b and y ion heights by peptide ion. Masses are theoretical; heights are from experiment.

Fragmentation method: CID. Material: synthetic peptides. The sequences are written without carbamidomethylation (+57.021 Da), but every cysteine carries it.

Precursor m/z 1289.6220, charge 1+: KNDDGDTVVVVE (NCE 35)
473.199 | 40 <b4+>
645.247 | 180 <b6+>
746.295 | 40 <b7+>
817.430 | 40 <y8+>
845.364 | 280 <b8+>
944.432 | 589 <b9+>
1043.500 | 779 <b10+>
1142.569 | 999 <b11+>
1161.527 | 10 <y11+>

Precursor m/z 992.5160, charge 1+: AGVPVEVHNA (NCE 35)
341.157 | 220 <y3+>
440.225 | 130 <y4+>
553.298 | 110 <b6+>
569.268 | 120 <y5+>
652.366 | 170 <b7+>
668.336 | 10 <y6+>
765.389 | 999 <y7+>
789.425 | 889 <b8+>
864.457 | 80 <y8+>
903.468 | 859 <b9+>
921.479 | 110 <y9+>

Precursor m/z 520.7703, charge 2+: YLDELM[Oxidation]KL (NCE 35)
260.197 | 70 <y2+>
277.155 | 270 <b2+>
392.182 | 70 <b3+>
407.232 | 80 <y3+>
439.239 | 10 <y7++>
455.223 | 140 <b7++>
634.308 | 40 <b5+>
649.359 | 90 <y5+>
764.386 | 999 <y6+>
781.344 | 100 <b6+>
877.470 | 50 <y7+>
909.439 | 90 <b7+>

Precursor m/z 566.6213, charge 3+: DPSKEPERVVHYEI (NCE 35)
424.208 | 30 <y3+>
458.256 | 15 <y7++>
522.777 | 999 <y8++>
557.257 | 30 <b5+>
571.304 | 30 <y9++>
635.825 | 45 <y10++>
637.828 | 166 <b11++>
699.872 | 45 <y11++>
719.360 | 151 <b12++>
743.388 | 45 <y12++>
759.404 | 30 <y6+>
783.881 | 121 <b13++>

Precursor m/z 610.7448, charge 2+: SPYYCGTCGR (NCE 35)
185.092 | 30 <b2+>
232.140 | 30 <y2+>
348.155 | 240 <b3+>
355.639 | 40 <y6++>
392.171 | 90 <y3+>
437.171 | 30 <y7++>
493.219 | 120 <y4+>
511.219 | 200 <b4+>
518.702 | 380 <y8++>
550.240 | 500 <y5+>
567.229 | 330 <y9++>
671.249 | 100 <b5+>
710.271 | 999 <y6+>
728.271 | 20 <b6+>
829.319 | 30 <b7+>
873.334 | 679 <y7+>
989.349 | 20 <b8+>
1036.397 | 240 <y8+>
1046.371 | 20 <b9+>

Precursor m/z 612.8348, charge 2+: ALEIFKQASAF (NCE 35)
185.128 | 91 <b2+>
237.123 | 227 <y2+>
314.171 | 318 <b3+>
324.155 | 272 <y3+>
395.193 | 76 <y4+>
399.711 | 106 <y7++>
415.742 | 30 <b7++>
427.255 | 288 <b4+>
451.261 | 61 <b8++>
456.253 | 45 <y8++>
494.777 | 348 <b9++>
520.774 | 318 <y9++>
523.251 | 151 <y5+>
530.295 | 833 <b10++>
574.324 | 469 <b5+>
577.316 | 106 <y10++>
651.346 | 469 <y6+>
702.419 | 106 <b6+>
798.414 | 999 <y7+>
830.477 | 151 <b7+>
901.514 | 802 <b8+>
911.499 | 530 <y8+>
988.546 | 575 <b9+>
1040.541 | 318 <y9+>
1059.583 | 560 <b10+>

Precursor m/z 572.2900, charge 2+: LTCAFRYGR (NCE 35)
175.119 | 160 <y1+>
215.139 | 180 <b2+>
232.140 | 150 <y2+>
276.156 | 110 <y4++>
349.690 | 60 <y5++>
375.170 | 90 <b3+>
385.209 | 220 <y6++>
395.204 | 519 <y3+>
446.207 | 100 <b4+>
456.723 | 440 <b7++>
465.224 | 729 <y7++>
485.234 | 60 <b8++>
515.748 | 679 <y8++>
551.305 | 959 <y4+>
593.275 | 60 <b5+>
698.373 | 190 <y5+>
749.376 | 340 <b6+>
769.410 | 140 <y6+>
912.440 | 999 <b7+>
929.441 | 100 <y7+>
969.461 | 519 <b8+>
1030.489 | 20 <y8+>

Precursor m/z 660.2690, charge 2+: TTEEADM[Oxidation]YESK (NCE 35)
203.103 | 91 <b2+>
234.145 | 197 <y2+>
332.145 | 76 <b3+>
363.187 | 136 <y3+>
430.179 | 45 <y7++>
461.188 | 197 <b4+>
526.251 | 333 <y4+>
532.225 | 212 <b5+>
559.221 | 515 <y9++>
609.745 | 166 <y10++>
647.252 | 121 <b6+>
673.286 | 242 <y5+>
788.313 | 848 <y6+>
794.287 | 106 <b7+>
859.350 | 802 <y7+>
957.351 | 91 <b8+>
988.393 | 802 <y8+>
1086.393 | 318 <b9+>
1117.435 | 999 <y9+>
1173.425 | 91 <b10+>

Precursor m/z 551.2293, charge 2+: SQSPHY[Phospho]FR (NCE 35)
175.119 | 20 <y1+>
216.098 | 290 <b2+>
303.130 | 170 <b3+>
322.187 | 120 <y2+>
351.642 | 569 <y4++>
400.183 | 569 <b4+>
443.684 | 799 <y6++>
464.173 | 20 <b7++>
507.713 | 10 <y7++>
537.242 | 70 <b5+>
565.217 | 190 <y3+>
702.276 | 140 <y4+>
780.271 | 70 <b6+>
799.329 | 999 <y5+>
886.361 | 609 <y6+>
927.340 | 30 <b7+>

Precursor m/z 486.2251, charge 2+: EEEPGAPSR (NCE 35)
175.119 | 30 <y1+>
244.135 | 10 <y5++>
259.092 | 30 <b2+>
262.151 | 20 <y2+>
292.661 | 509 <y6++>
357.182 | 30 <y7++>
359.204 | 999 <y3+>
388.135 | 110 <b3+>
421.704 | 30 <y8++>
430.241 | 30 <y4+>
542.209 | 20 <b5+>
584.315 | 390 <y6+>
613.246 | 70 <b6+>
713.358 | 60 <y7+>
797.331 | 10 <b8+>